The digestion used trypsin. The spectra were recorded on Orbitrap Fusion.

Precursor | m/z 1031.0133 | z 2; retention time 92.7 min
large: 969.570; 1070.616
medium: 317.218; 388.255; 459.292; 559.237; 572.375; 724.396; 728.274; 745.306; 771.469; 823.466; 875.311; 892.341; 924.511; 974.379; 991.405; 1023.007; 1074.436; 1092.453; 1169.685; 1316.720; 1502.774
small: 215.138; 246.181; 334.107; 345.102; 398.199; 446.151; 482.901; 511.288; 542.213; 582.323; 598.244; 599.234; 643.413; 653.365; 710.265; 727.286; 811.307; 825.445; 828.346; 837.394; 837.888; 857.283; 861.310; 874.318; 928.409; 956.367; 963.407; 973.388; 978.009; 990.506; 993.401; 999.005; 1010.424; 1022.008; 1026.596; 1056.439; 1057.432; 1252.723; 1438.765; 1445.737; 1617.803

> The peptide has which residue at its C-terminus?
The residue is lysine (K).

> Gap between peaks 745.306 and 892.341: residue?
The difference is 147.035, which corresponds to methionine (M) with oxidation, residue mass 147.035.

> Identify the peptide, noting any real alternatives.
LTDNDGEM[Oxidation]VTPTGAAIAAAVK
Estimated confidence: very high
Other candidates: nothing close

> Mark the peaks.
b2 at 215.138 | y2 at 246.181 | y3 at 317.218 | int(GEM[Oxidation]) at 334.107 | int(DND) at 345.102 | y4 at 388.255 | int(TDND) at 446.151 | y5 at 459.292 | int(PTGAAI) at 511.288 | b5-NH3 at 542.213 | b5 at 559.237 | y6 at 572.375 | b6-H2O at 598.244 | b6-NH3 at 599.234 | y7 at 643.413 | b7-H2O at 727.286 | b7-NH3 at 728.274 | b7 at 745.306 | y9 at 771.469 | b8-H2O at 874.318 | b8-NH3 at 875.311 | b8 at 892.341 | a9 at 963.407 | y11 at 969.570 | b9-H2O at 973.388 | b9-NH3 at 974.379 | b9 at 991.405 | prec-CH4SO++ at 999.005 | prec-H2O++ at 1022.008 | y12 at 1070.616 | b10-H2O at 1074.436 | b10 at 1092.453 | y13 at 1169.685 | y14-CH4SO at 1252.723 | y14 at 1316.720 | y16 at 1502.774 | y17 at 1617.803